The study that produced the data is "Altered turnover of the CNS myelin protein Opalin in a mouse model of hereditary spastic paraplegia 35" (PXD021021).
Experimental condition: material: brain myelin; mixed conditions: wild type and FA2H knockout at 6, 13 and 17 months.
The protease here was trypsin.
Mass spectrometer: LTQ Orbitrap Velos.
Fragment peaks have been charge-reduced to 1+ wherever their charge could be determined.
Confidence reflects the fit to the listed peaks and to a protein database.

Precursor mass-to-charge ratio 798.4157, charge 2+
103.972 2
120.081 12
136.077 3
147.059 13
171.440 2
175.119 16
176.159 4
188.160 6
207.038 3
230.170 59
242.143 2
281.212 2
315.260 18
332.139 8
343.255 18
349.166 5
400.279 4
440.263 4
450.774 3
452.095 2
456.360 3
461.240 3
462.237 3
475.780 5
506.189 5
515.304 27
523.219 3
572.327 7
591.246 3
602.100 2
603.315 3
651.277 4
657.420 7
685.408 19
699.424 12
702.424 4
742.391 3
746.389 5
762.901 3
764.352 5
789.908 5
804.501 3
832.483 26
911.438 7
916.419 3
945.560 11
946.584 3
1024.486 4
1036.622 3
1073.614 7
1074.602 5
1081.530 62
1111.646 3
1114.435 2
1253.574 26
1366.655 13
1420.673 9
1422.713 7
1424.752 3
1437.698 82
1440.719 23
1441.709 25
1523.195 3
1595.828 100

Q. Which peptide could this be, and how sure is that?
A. (+229.16)-LGDGLFLQC(+71.04)C(+71.04)R, confident, 99%

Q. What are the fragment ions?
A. 175.119 is y1+, 349.166 is y2+, 523.219 is y3+, 651.277 is y4+, 764.352 is y5+, 911.438 is y6+, 1081.530 is y8+, 1253.574 is y10+, 343.255 is b1+, 400.279 is b2+, 515.304 is b3+, 572.327 is b4+, 685.408 is b5+, 832.483 is b6+, 945.560 is b7+, 1073.614 is b8+, 332.139 is y2-NH3+, 506.189 is y3-NH3+, 315.260 is a1+, 789.908 is p-NH3++, 1595.828 is p+, 120.081 is F immonium, 230.170 is whole tag

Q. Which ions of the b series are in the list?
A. b1, b2, b3, b4, b5, b6, b7 and b8.

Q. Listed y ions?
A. y1, y2, y3, y4, y5, y6, y8 and y10.

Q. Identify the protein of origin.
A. Isocitrate dehydrogenase [NAD] subunit gamma 1, mitochondrial (Idh3g, P70404), residues 227 to 237.